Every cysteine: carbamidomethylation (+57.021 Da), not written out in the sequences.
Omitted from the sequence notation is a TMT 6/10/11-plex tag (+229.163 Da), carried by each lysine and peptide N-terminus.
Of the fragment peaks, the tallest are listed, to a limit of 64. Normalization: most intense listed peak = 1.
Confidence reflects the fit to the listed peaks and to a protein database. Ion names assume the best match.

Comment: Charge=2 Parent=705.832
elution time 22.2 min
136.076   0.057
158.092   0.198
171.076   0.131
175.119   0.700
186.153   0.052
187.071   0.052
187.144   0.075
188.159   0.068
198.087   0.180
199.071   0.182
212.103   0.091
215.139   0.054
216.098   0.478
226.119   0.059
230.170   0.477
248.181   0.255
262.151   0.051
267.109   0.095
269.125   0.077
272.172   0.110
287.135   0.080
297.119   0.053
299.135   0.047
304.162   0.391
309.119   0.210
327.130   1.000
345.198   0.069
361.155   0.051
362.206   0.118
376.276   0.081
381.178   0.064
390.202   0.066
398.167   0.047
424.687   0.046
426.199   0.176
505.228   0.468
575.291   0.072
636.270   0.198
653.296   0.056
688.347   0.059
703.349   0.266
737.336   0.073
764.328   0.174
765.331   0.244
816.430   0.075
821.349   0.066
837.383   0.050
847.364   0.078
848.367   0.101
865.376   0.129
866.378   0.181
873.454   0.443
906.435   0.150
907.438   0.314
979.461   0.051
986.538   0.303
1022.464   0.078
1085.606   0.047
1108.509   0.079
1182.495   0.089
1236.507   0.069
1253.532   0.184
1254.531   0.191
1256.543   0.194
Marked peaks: y1-NH3+ 158.09 | y1+ 175.12 | tag ion 230.17 | y2-NH3+ 287.14 | y2+ 304.16 | internal-MQT 361.16 | a1+ 362.21 | b1+ 390.20 | b2+ 505.23 | b3+ 636.27 | b4+ 764.33 | a5+ 837.38 | b5-H2O+ 847.36 | b5+ 865.38 | y7+ 906.44
Hits:
1. CDMQTLEER (99%)
PTMs: only the fixed ones
Elemental formula: C53[13C]4H96N15[15N]O21S2
Intensity explained: 32%
Cleavages seen: 7 of 8
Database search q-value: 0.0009
Neutral mass: 1409.649 Da
Residues whose order the peaks leave open: L6-E7

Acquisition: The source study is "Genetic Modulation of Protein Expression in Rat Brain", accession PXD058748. The sample derives from Rattus norvegicus. The sample: material: whole brain. Digestion enzyme: trypsin. Peptides were fragmented with HCD and the spectra were recorded on Orbitrap Fusion.